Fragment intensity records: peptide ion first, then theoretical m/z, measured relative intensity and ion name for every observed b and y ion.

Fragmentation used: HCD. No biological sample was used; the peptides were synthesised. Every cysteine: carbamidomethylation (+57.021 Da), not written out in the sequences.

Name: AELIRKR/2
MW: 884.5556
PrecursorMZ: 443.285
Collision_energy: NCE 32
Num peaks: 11
175.119 100 y1
201.087 34 b2
303.214 30 y2
314.171 14 b3
343.245 48 y5++
407.767 6 y6++
459.315 3 y3
572.399 4 y4
583.356 6 b5
685.483 4 y5
711.451 37 b6

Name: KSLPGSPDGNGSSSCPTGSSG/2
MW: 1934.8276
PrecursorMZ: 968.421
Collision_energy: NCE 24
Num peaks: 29
163.071 2 y2
216.134 5 b2
250.103 1 y3
307.125 3 y4
329.218 45 b3
426.271 2 b4
483.293 5 b5
505.225 100 y6
570.325 34 b6
665.256 17 y7
716.312 6 b15++
752.288 6 y8
764.838 3 b16++
782.404 10 b8
815.362 18 b17++
843.873 17 b18++
887.389 32 b19++
926.352 2 y10
930.905 13 b20++
953.469 9 b10
983.373 7 y11
1010.490 3 b11
1097.522 8 b12
1154.438 5 y13
1184.554 6 b13
1271.586 10 b14
1366.518 12 y15
1431.617 25 b15
1607.624 3 y18

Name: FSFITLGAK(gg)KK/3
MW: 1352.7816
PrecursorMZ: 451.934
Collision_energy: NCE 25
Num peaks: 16
147.113 1 y1
235.108 22 b2
275.208 1 y2
323.206 2 y5++
379.748 3 y6++
382.176 1 b3
430.272 23 y7++
486.814 28 y8++
517.346 2 y3
560.348 94 y9++
588.383 2 y4
603.864 100 y10++
645.404 16 y5
758.488 7 y6
859.536 14 y7
972.620 2 y8